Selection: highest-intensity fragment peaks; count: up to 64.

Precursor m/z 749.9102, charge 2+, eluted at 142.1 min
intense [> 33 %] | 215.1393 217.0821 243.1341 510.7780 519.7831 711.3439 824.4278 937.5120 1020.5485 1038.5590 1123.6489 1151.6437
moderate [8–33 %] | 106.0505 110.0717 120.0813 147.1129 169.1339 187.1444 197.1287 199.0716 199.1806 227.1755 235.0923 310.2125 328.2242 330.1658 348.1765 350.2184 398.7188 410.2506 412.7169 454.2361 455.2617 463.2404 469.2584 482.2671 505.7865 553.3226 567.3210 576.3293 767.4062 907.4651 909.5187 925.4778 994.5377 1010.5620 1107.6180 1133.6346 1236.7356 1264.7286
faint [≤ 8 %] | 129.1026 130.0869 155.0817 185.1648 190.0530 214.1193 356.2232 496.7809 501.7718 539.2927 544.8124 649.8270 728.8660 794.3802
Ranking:
  GPVREGDILTLLES, 99%
Modified residues: none | Calculated monoisotopic mass: 1497.8039 Da | Error: +1.3 ppm | Share of listed intensity explained: 79% | Cleavages seen: 10 of 13 | From protein: Small ribosomal subunit protein eS28 (rps-28, Q95Y04) | Protein positions: 44-57 | Protein's organism: Caenorhabditis elegans | Order not fixed by the main ion series: G1-P2, V3-R4, G6-D7
Peaks accounted for:
m/z 1020.5485: b_10-H2O
m/z 217.0821: y_2-H2O
m/z 510.7780: b_10-H2O++
m/z 1151.6437: b_11
m/z 1038.5590: b_10
m/z 215.1393: internal LT
m/z 711.3439: b_7
m/z 243.1341: internal LE
m/z 824.4278: b_8
m/z 937.5120: b_9
m/z 1123.6489: a_11
m/z 519.7831: b_10++
m/z 199.1806: internal IL-CO
m/z 227.1755: internal IL
m/z 1236.7356: a_12
m/z 1264.7286: b_12
m/z 197.1287: internal PV
m/z 187.1444: internal LT-CO
m/z 567.3210: b_11-H2O++
m/z 235.0923: y_2
m/z 412.7169: b_8++
m/z 469.2584: b_9++
m/z 328.2242: internal ILT
m/z 909.5187: a_9
m/z 106.0505: y_1
m/z 330.1658: y_3-H2O
m/z 410.2506: b_4
m/z 310.2125: internal ILT-H2O
m/z 1010.5620: a_10
m/z 169.1339: internal PV-CO
m/z 1133.6346: b_11-H2O
m/z 348.1765: y_3
m/z 576.3293: b_11++
m/z 155.0817: b_2
m/z 539.2927: b_5

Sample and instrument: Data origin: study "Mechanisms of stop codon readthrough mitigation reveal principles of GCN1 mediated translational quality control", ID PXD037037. Organisms in this study: Caenorhabditis elegans and Homo sapiens. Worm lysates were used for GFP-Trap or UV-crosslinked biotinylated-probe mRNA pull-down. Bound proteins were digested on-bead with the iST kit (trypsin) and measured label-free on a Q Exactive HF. Proteins were subjected to digestion with trypsin. Measured on Q Exactive HF (HCD).